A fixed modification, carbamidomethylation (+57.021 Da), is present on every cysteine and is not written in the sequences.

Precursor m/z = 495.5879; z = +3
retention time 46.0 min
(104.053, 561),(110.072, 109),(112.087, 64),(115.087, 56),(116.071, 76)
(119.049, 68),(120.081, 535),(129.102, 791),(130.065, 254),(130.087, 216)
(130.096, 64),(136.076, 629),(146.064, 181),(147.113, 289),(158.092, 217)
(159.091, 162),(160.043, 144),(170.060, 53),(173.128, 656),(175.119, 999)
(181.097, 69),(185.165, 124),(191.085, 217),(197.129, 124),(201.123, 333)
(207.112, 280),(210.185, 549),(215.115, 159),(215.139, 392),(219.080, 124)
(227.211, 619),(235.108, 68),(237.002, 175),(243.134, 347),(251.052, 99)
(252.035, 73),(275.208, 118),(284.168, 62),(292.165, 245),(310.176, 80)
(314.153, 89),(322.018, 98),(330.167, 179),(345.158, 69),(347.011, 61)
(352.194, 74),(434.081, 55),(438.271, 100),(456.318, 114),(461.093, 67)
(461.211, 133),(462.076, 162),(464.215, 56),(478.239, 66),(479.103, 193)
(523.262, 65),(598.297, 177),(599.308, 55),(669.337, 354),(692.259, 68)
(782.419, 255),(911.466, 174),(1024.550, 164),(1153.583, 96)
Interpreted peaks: y1 +K at 147.113, y2 +K at 275.208, y3 +Y at 438.271, y4 +C at 598.297, y5 +A at 669.337, y6 +I at 782.419, y7 +E at 911.466, y8 +L at 1024.550, y9 +E at 1153.583, b2 +MS at 219.080, b4 +LE at 461.211, y1-H2O at 129.102, y1-NH3 at 130.087, b3-H2O at 314.153, a2 at 191.085, internal SLE at 330.167, internal IAC at 345.158, imm(M) at 104.053, imm(Y) at 136.076
Possible sequences:
1. MSLELEIACYKK	99%
Error: +0.3 ppm; Intensity explained: 36%; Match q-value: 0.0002

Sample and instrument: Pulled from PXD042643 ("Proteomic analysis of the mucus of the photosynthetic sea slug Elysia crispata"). Species of origin: Elysia crispata. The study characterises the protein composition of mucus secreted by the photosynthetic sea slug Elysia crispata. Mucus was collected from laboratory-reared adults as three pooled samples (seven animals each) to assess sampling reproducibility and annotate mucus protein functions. Mucus extracted in Tris/urea/SDS buffer, reduced, alkylated, acetone-precipitated; SDS-PAGE, in-gel trypsin digestion; nanoLC (EASY-Spray C18, 120 min gradient) on Q Exactive Orbitrap MS/MS. Sample details: material: mucus; time: adult. For digestion, trypsin was used. The fragmentation method was HCD, and the measurements were made on Q Exactive.